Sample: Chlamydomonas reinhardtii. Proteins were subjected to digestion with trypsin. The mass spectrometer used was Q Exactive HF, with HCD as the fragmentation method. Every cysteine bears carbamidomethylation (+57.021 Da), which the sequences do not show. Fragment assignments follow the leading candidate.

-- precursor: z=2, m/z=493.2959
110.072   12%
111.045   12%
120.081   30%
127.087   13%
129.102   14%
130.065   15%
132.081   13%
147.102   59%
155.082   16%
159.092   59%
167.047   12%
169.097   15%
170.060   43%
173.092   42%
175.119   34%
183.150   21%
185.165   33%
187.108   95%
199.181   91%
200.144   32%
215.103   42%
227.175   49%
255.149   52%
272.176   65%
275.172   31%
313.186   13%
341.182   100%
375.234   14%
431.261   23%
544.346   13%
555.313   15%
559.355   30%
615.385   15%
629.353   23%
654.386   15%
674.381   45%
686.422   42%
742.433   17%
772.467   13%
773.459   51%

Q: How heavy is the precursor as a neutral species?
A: From (m/z − 1.00728) × 2 we get 984.577 Da.

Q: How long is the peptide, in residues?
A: Its length is 10 residues.

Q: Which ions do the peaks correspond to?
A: {"y3 +AGK": 275.172, "y5 +GV": 431.261, "y6 +L": 544.346, "y7 +A": 615.385, "y8 +A": 686.422, "y1-H2O": 129.102, "y2-NH3": 187.108, "a2": 272.176, "internal-AALG": 313.186, "imm W": 159.092}

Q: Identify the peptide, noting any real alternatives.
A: WLAALGVAGK 0.99

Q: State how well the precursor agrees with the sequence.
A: By calculation the m/z is 493.2951, which means an error of +1.6 ppm.

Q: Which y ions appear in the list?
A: y3, y5, y6, y7 and y8.

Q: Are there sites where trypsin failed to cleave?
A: It has none.